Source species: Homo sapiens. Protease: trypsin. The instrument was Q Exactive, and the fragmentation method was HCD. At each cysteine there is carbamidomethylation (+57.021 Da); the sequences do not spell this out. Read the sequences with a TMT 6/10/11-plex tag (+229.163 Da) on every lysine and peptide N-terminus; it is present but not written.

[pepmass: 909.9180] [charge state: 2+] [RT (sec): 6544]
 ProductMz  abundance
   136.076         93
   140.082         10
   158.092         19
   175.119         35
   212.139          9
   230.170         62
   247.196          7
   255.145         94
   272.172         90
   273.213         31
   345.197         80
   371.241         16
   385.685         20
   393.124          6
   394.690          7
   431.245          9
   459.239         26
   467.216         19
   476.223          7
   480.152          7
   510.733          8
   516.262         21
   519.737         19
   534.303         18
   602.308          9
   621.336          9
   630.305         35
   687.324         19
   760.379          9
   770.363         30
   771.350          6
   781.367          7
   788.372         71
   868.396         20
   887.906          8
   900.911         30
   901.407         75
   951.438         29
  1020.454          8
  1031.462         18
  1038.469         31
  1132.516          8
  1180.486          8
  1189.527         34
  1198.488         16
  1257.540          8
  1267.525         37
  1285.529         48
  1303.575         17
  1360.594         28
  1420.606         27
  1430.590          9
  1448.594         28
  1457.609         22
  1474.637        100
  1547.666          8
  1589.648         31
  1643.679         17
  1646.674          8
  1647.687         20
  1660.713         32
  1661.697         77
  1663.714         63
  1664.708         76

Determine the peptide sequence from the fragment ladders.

The neutral mass of the precursor (m/z 909.9180, 2+) is 1817.821 Da.

y ions, from the C-terminus, starting at water plus a proton (19.018):
y1 175.119: +156.101 = R
y2 272.172: +97.053 = P
y3 371.241: +99.069 = V
y4 534.303: +163.062 = Y
y5 621.336: +87.033 = S
y6 781.367: +160.031 = C(+57.02)
y7 868.396: +87.029 = S
y8 1031.462: +163.066 = Y
y9 1132.516: +101.054 = T
y10 1189.527: +57.011 = G
y11 1303.575: +114.048 = N
y12 1360.594: +57.019 = G
y13 1474.637: +114.043 = N
Last y -> MH+ (whole peptide): 344.19 = D with the terminal +229.16

b series from the N-terminal end, starting value H+ (1.007):
b1 345.197: +344.190 = D with the terminal +229.16
b2 459.239: +114.042 = N
b3 516.262: +57.023 = G
b4 630.305: +114.043 = N
b5 687.324: +57.019 = G
b6 788.372: +101.048 = T
b7 951.438: +163.066 = Y
b8 1038.469: +87.031 = S
b9 1198.488: +160.019 = C(+57.02)
b10 1285.529: +87.041 = S
b11 1448.594: +163.065 = Y
b12 1547.666: +99.072 = V
What is left from the last b ion to MH+ less water: 253.15 = a gap, perhaps P + R

Peptide match DNGNGTYSCSYVPR; calc. mass 1817.821 Da.

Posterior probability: 0.99
Fragment matches:
* 136.076 = immonium Y
* 158.092 = y1-NH3
* 175.119 = y1
* 230.170 = whole tag
* 255.145 = y2-NH3
* 272.172 = y2
* 345.197 = b1
* 371.241 = y3
* 431.245 = a2
* 459.239 = b2
* 516.262 = b3
* 534.303 = y4
* 602.308 = a4
* 621.336 = y5
* 630.305 = b4
* 687.324 = b5
* 760.379 = a6
* 770.363 = b6-H2O
* 771.350 = b6-NH3
* 781.367 = y6
* 788.372 = b6
* 868.396 = y7
* 900.911 = precursor-H2O 2+
* 901.407 = precursor-NH3 2+
* 951.438 = b7
* 1020.454 = b8-H2O
* 1031.462 = y8
* 1038.469 = b8
* 1132.516 = y9
* 1180.486 = b9-H2O
* 1189.527 = y10
* 1198.488 = b9
* 1257.540 = a10
* 1267.525 = b10-H2O
* 1285.529 = b10
* 1303.575 = y11
* 1360.594 = y12
* 1420.606 = a11
* 1430.590 = b11-H2O
* 1448.594 = b11
* 1457.609 = y13-NH3
* 1474.637 = y13
* 1547.666 = b12